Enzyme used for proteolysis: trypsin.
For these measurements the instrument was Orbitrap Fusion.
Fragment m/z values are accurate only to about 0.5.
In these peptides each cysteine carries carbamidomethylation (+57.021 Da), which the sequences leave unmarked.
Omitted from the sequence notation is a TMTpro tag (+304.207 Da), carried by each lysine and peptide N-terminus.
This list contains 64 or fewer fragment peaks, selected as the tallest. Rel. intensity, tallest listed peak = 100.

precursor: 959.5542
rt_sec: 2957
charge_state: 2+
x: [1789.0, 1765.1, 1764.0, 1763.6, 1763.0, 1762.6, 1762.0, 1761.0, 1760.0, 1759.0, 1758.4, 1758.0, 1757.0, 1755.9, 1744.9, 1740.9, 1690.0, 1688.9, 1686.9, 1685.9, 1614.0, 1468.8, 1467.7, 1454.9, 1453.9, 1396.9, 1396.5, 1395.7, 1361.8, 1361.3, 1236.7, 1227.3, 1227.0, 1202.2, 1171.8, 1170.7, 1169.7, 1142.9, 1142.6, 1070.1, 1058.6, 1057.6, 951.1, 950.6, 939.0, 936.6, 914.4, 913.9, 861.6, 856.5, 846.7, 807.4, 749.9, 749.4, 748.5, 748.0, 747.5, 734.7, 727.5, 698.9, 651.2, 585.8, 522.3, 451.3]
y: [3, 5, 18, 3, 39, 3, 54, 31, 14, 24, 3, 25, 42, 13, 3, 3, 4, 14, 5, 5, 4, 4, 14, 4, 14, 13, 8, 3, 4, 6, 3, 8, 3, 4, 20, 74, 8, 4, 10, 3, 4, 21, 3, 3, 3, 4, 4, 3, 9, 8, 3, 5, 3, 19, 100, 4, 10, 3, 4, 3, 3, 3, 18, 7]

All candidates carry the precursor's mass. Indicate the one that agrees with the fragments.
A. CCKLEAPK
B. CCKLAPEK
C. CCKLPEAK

The peptide is CCKLPEAK (C).

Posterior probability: 99%
Interpreted peaks:
451.3 → y1
522.3 → y2
748.5 → y4
861.6 → y5
1453.9 → y7
727.5 → y7++
1057.6 → b3
1170.7 → b4
1396.9 → b6
698.9 → b6++
1467.7 → b7
950.6 → prec-H2O++
749.4 → y4 M+1
1058.6 → b3 M+1
1171.8 → b4 M+1
1454.9 → y7 M+1
1468.8 → b7 M+1